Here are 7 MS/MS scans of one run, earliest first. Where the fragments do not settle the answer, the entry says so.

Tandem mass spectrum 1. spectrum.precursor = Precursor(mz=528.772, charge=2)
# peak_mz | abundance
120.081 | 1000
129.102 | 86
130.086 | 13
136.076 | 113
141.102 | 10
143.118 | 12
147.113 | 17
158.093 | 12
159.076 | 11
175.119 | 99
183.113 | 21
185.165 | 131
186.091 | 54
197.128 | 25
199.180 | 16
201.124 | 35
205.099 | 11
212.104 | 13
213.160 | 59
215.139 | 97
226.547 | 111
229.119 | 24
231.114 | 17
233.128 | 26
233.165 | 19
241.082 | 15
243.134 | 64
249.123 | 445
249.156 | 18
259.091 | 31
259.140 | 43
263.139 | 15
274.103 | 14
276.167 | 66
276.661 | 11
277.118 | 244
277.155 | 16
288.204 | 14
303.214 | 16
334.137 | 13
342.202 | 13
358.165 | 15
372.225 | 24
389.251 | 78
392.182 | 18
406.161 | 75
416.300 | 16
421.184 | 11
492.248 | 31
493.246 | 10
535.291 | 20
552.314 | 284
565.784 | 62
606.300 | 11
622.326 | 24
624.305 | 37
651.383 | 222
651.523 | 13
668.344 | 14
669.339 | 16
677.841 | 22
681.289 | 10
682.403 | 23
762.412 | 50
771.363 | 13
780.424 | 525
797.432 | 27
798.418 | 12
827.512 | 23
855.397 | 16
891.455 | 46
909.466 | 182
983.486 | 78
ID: FEEVYLTR (0.99)
Modified residues: none | Order taken from the database: none
Peak assignments: 175.119 y1, 276.167 y2, 389.251 y3, 552.314 y4, 276.661 y4²⁺, 651.383 y5, 780.424 y6, 909.466 y7, 277.118 b2, 406.161 b3, 158.093 y1-NH3, 259.140 y2-NH3, 372.225 y3-NH3, 535.291 y4-NH3, 762.412 y6-H2O, 891.455 y7-H2O, 249.123 a2, 197.128 int. LT-H2O, 201.124 int. EV-CO, 215.139 int. LT, 229.119 int. EV, 241.082 int. EE-H2O, 259.091 int. EE, 263.139 int. VY, 277.155 int. YL, 392.182 int. EVY, 120.081 imm(F), 136.076 imm(Y)

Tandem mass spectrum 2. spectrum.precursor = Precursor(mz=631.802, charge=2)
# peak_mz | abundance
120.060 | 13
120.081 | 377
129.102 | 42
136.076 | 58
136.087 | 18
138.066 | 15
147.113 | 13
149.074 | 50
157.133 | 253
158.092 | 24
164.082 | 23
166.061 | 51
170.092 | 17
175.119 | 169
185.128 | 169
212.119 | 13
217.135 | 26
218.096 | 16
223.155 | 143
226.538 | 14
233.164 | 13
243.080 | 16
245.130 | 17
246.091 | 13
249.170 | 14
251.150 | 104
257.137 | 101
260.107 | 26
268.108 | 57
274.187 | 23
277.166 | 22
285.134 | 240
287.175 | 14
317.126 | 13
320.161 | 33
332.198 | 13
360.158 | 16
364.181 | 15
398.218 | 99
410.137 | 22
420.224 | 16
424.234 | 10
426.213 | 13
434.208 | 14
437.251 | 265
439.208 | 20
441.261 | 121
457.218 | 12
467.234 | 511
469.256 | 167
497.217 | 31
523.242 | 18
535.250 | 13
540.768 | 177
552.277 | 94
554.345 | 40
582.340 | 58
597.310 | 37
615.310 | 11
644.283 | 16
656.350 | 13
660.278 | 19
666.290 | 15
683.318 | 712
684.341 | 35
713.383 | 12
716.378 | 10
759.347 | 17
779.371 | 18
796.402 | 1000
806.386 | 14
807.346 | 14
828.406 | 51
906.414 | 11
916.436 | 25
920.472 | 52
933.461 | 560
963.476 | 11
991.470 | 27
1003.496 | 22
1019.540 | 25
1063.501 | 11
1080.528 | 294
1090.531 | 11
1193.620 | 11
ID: none found

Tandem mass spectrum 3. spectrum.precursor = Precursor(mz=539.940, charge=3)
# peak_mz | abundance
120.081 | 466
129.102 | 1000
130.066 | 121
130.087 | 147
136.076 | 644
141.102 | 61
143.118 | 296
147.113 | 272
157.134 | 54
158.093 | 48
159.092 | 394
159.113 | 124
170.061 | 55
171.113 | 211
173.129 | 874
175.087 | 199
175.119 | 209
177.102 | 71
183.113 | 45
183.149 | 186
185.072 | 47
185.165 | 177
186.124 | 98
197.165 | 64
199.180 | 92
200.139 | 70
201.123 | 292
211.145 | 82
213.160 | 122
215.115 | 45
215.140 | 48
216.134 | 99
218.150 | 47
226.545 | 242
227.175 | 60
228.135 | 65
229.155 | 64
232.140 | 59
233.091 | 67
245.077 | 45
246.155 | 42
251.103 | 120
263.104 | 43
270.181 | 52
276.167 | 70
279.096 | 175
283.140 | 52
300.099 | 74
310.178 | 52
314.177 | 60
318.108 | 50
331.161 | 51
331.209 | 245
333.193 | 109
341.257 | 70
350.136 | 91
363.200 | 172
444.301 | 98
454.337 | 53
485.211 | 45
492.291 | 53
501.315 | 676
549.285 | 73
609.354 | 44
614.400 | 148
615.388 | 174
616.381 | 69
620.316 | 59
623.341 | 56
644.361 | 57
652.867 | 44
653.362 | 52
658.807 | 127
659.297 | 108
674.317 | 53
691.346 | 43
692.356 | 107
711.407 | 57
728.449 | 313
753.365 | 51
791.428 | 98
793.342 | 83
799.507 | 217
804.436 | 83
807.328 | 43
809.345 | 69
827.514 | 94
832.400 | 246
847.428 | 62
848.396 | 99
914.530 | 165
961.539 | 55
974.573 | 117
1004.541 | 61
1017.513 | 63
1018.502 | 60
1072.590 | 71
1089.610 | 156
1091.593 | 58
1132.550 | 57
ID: IGLW(ox)DGKPDTWWK (0.35); else LGLW(ox)DGKPDTWWK (0.35)
Peak assignments for the leading candidate: 147.113 y1, 333.193 y2, 620.316 y4, 832.400 y6, 1017.513 y8, 1132.550 y9, 171.113 b2, 129.102 y1-H2O, 130.087 y1-NH3, 658.807 y10-H2O²⁺, 659.297 y10-NH3²⁺, 143.118 a2, 159.092 imm(W)

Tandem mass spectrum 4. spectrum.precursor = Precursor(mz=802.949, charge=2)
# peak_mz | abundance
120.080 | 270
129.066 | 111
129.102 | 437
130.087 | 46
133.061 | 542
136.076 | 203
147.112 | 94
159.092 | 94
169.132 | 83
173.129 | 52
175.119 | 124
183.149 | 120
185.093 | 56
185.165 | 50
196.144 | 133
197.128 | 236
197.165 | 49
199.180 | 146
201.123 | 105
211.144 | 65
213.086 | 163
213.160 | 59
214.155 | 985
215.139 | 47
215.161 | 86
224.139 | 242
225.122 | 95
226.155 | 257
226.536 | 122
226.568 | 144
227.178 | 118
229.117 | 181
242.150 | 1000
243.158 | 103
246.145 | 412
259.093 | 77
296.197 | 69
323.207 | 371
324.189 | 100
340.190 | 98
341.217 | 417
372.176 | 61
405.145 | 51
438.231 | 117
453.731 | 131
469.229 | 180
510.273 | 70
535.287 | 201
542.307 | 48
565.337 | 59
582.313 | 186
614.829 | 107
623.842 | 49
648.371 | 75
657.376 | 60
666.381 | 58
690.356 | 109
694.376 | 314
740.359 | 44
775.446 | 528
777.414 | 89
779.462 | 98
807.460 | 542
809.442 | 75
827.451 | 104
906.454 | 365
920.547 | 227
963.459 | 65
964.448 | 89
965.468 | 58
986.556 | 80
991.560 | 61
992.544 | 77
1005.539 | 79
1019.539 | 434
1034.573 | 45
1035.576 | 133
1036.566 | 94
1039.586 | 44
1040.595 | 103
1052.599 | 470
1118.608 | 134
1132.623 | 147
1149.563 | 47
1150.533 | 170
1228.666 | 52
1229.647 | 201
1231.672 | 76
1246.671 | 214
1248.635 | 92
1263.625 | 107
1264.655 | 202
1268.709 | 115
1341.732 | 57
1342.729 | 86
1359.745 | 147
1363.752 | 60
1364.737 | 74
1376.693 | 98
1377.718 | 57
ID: QIVPDPKPIEEIIN (0.98)
Modified residues: none | Order taken from the database: Q1-I2, P4-D5, P6-K7, P8-E11
Peak assignments: 133.061 y1, 246.145 y2, 827.451 y7, 1052.599 y9, 1363.752 y12, 242.150 b2, 341.217 b3, 1246.671 b11, 623.842 b11²⁺, 1359.745 b12, 229.117 y2-NH3, 809.442 y7-H2O, 1034.573 y9-H2O, 1035.576 y9-NH3, 224.139 b2-H2O, 225.122 b2-NH3, 323.207 b3-H2O, 324.189 b3-NH3, 535.287 b5-H2O, 1228.666 b11-H2O, 1229.647 b11-NH3, 614.829 b11-H2O²⁺, 1341.732 b12-H2O, 1342.729 b12-NH3, 214.155 a2, 169.132 int. VP-CO, 183.149 int. PI-CO, 185.093 int. PD-CO, 185.165 int. IV-CO, 197.128 int. VP, 211.144 int. PI, 213.086 int. PD, 213.160 int. IV, 226.155 int. PK, 259.093 int. EE, 340.190 int. PIE, 372.176 int. IEE, 438.231 int. PDPK, 469.229 int. PIEE, 565.337 int. PKPIE, 582.313 int. PIEEI, 648.371 int. PDPKPI, 694.376 int. PKPIEE

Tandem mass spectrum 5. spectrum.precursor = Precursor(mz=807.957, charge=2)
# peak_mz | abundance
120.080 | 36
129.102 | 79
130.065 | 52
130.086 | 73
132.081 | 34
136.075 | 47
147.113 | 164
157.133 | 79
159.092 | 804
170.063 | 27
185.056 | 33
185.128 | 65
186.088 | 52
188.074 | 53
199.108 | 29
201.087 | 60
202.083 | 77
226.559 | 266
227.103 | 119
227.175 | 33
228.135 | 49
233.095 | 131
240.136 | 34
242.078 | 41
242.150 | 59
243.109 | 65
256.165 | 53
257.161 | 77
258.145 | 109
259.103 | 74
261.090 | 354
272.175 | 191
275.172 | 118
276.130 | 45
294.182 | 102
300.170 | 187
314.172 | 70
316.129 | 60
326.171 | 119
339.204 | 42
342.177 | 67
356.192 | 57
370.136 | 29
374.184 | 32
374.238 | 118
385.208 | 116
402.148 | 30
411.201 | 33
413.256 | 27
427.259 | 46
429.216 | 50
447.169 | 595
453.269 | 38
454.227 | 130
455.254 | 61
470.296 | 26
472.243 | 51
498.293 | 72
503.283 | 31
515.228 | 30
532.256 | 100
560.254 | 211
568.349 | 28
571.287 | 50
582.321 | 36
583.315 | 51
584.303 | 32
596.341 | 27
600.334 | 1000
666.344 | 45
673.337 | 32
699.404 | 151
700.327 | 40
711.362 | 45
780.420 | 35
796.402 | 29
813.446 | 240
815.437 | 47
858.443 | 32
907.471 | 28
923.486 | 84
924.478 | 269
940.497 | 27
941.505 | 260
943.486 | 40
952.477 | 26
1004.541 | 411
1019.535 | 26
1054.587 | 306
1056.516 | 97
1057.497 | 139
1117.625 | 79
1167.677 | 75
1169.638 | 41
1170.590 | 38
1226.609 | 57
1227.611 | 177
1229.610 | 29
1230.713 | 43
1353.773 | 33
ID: ALAELLPLQKEDFK (0.85)
Modified residues: none | Order taken from the database: A1-L2, P7-Q9, K10-D12
Peak assignments: 147.113 y1, 294.182 y2, 666.344 y5, 1004.541 y8, 1117.625 y9, 1230.713 y10, 185.128 b2, 256.165 b3, 385.208 b4, 498.293 b5, 129.102 y1-H2O, 130.086 y1-NH3, 157.133 a2, 470.296 a5, 120.080 imm(F)

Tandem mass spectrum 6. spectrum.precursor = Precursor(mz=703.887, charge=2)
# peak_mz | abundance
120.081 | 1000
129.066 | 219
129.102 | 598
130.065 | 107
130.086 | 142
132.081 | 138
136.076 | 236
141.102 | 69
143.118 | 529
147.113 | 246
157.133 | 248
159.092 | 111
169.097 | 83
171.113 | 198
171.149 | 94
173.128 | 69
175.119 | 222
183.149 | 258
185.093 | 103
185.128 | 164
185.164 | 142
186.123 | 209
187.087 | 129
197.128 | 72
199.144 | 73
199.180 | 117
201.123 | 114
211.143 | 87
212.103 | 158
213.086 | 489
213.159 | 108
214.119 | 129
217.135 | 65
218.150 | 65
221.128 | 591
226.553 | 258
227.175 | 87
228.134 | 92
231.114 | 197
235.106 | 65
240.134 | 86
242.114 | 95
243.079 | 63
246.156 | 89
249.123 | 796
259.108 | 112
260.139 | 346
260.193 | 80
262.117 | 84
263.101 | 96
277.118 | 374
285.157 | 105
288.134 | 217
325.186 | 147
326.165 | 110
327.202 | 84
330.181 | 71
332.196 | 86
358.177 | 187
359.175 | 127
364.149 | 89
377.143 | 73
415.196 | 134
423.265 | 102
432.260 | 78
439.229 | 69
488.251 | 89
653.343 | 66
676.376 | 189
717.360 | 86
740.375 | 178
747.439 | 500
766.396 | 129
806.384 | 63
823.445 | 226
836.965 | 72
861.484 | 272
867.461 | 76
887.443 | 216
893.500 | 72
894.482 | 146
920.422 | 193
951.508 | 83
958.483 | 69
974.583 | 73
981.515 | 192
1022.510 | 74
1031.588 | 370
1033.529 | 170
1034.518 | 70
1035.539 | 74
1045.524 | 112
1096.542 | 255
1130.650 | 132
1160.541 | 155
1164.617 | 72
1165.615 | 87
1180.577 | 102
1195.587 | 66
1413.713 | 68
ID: EFVGLNPNLYLK (0.99)
Modified residues: none | Order taken from the database: E1-F2, G4-L5, P7-L9
Peak assignments: 147.113 y1, 260.193 y2, 423.265 y3, 747.439 y6, 861.484 y7, 1031.588 y9, 1130.650 y10, 277.118 b2, 129.102 y1-H2O, 130.086 y1-NH3, 259.108 b2-H2O, 358.177 b3-H2O, 415.196 b4-H2O, 249.123 a2, 285.157 int. GLN, 325.186 int. LNP, 439.229 int. LNPN, 488.251 int. PNLY, 120.081 imm(F), 136.076 imm(Y)

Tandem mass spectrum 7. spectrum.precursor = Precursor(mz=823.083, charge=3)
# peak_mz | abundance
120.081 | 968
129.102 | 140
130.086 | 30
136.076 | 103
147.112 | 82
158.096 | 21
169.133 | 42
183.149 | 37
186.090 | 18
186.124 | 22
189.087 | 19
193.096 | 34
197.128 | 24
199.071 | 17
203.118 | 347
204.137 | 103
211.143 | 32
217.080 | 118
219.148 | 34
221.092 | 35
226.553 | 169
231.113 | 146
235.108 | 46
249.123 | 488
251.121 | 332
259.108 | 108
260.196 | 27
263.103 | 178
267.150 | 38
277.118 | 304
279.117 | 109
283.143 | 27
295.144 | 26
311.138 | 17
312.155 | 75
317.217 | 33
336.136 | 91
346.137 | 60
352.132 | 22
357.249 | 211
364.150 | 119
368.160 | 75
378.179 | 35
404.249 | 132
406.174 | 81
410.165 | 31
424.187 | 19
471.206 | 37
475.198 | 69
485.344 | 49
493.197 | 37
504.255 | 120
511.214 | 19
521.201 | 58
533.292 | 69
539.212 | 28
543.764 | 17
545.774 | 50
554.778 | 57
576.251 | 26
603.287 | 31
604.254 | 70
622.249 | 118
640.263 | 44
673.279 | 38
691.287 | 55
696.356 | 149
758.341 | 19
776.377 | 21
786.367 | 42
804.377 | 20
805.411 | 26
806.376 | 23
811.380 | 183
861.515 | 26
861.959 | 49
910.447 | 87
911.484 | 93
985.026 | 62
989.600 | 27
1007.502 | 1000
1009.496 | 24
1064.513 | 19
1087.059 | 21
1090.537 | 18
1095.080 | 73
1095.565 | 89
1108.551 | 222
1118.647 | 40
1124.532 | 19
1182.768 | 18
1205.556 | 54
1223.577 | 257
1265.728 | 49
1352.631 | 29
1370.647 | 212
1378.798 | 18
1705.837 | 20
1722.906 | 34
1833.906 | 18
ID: FMGYFVNDDLFEKYNVKPLK (0.99)
Modified residues: none | Order taken from the database: F1-M2, N7-D9, Y14-V16
Peak assignments: 147.112 y1, 260.196 y2, 357.249 y3, 485.344 y4, 861.515 y7, 989.600 y8, 1118.647 y9, 1265.728 y10, 1378.798 y11, 1722.906 y14, 861.959 y14²⁺, 911.484 y15²⁺, 985.026 y16²⁺, 1095.080 y18²⁺, 279.117 b2, 336.136 b3, 129.102 y1-H2O, 130.086 y1-NH3, 251.121 a2, 352.132 int. MGY, 368.160 int. GYF, 120.081 imm(F), 136.076 imm(Y)

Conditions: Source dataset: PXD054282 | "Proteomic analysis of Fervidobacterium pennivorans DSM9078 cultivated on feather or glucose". The material is from Fervidobacterium pennivorans DSM 9078. Sample details: strain: DSM 9078; genome: CP003260. The digest was prepared with trypsin. Instrument for these spectra: Orbitrap Exploris 480.